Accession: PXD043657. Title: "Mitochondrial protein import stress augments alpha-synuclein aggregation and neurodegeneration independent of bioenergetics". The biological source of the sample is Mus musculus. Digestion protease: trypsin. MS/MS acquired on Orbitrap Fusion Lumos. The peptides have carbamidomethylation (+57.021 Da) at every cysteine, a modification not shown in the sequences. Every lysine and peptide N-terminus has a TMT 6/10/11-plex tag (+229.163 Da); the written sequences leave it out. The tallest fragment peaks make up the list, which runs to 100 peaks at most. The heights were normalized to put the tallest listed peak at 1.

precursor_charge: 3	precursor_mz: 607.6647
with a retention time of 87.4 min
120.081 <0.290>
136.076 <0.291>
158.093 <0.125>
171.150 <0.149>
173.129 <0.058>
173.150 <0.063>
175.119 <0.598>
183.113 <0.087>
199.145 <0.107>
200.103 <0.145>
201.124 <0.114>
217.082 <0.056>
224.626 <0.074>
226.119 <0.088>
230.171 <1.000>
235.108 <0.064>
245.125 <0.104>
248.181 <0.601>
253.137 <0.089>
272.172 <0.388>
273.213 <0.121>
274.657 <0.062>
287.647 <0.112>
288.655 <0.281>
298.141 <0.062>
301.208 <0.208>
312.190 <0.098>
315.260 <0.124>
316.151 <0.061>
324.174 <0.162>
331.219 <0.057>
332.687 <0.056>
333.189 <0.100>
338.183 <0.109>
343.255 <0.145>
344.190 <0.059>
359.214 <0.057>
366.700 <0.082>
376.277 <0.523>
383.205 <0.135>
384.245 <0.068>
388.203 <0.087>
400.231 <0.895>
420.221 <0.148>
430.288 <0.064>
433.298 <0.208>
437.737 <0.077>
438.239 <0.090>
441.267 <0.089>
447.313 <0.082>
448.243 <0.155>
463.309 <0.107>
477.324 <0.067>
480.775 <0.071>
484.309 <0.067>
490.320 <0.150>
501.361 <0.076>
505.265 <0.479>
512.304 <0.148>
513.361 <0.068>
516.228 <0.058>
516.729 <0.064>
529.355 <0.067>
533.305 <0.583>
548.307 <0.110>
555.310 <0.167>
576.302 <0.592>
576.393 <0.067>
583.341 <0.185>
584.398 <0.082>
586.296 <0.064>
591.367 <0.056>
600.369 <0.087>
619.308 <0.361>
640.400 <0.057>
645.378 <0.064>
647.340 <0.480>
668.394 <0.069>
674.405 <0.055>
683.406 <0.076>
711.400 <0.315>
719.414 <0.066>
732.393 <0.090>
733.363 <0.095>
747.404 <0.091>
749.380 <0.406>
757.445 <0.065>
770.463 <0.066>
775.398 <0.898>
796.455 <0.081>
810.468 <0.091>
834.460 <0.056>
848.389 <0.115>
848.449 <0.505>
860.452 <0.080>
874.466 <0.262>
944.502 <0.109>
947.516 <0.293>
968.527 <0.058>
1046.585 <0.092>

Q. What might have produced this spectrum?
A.
1. AM(+15.99)GAAQVVVTDLSASR | 0.99

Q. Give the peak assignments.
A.
- 158.093: y1-NH3+
- 175.119: y1+
- 200.103: int GAA
- 230.171: intact tag
- 245.125: y2-NH3+
- 273.213: a1+
- 298.141: int VTD-H2O
- 301.208: b1+
- 316.151: int VTD
- 333.189: y3+
- 384.245: b2-CH4SO+
- 420.221: y4+
- 441.267: b3-CH4SO+
- 448.243: b2+
- 505.265: b3+
- 512.304: b4-CH4SO+
- 533.305: y5+
- 548.307: a4+
- 576.302: b4+
- 583.341: b5-CH4SO+
- 647.340: b5+
- 711.400: b6-CH4SO+
- 747.404: a6+
- 749.380: y7+
- 775.398: b6+
- 810.468: b7-CH4SO+
- 848.449: y8+
- 874.466: b7+
- 947.516: y9+
- 1046.585: y10+

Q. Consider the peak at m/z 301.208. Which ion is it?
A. m/z 301.208 = b1+; the first residue (A), charge 1+.

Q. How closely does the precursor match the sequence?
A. Computed m/z 607.6628, giving +3.2 ppm error.

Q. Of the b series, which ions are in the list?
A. b1, b2, b3, b4, b5, b6 and b7.

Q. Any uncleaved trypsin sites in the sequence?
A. Missed cleavages: none.